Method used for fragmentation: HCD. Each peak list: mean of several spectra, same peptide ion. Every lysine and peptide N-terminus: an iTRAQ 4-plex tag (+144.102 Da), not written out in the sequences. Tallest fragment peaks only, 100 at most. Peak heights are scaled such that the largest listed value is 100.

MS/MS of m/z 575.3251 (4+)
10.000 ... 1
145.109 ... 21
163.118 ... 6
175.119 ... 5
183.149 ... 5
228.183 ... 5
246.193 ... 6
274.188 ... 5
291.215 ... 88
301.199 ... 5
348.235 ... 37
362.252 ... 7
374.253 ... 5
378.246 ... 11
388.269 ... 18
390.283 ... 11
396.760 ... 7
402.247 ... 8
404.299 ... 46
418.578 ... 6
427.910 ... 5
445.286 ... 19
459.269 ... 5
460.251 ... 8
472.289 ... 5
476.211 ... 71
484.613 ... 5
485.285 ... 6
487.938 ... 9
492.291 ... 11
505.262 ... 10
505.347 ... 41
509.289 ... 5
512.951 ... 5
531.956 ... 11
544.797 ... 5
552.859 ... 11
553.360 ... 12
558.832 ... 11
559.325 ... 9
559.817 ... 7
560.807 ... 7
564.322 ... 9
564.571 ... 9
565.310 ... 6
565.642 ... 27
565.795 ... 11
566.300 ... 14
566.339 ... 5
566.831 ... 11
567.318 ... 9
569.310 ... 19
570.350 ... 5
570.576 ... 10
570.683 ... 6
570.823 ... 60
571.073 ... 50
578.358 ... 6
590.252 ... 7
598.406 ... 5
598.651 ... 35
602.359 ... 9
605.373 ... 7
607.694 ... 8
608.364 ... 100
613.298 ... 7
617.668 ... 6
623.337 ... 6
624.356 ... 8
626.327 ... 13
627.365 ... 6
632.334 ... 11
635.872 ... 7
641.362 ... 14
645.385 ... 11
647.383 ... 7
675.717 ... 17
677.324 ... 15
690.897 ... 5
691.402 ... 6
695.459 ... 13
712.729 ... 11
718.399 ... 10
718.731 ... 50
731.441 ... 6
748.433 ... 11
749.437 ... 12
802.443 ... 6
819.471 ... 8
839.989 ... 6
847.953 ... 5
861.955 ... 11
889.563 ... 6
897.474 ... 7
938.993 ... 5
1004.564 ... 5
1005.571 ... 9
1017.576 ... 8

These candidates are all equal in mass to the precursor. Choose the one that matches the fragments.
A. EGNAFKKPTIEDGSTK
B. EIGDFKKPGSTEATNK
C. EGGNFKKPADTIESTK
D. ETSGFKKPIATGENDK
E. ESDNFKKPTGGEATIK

E
The number of matched b and y ions is 3 for A, 3 for B, 4 for C, 4 for D and 21 for E.

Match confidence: confident, 99%
Fragment annotation:
291.215: y1
404.299: y2
505.347: y3
819.471: y7
1017.576: y9
509.289: y9 2+
645.385: y10 2+
570.350: y12 3+
608.364: y13 3+
485.285: y14 4+
675.717: y15 3+
476.211: b3
590.252: b4
505.262: b6 2+
641.362: b7 2+
427.910: b7 3+
512.951: b10 3+
531.956: b11 3+
861.955: b12 2+
897.474: b13 2+
598.651: b13 3+
632.334: b14 3+
274.188: y1-NH3
802.443: y7-NH3
938.993: b14-H2O 2+
570.823: precursor-H2O 4+
571.073: precursor-NH3 4+
145.109: tag ion
570.683: y12 3+ isotope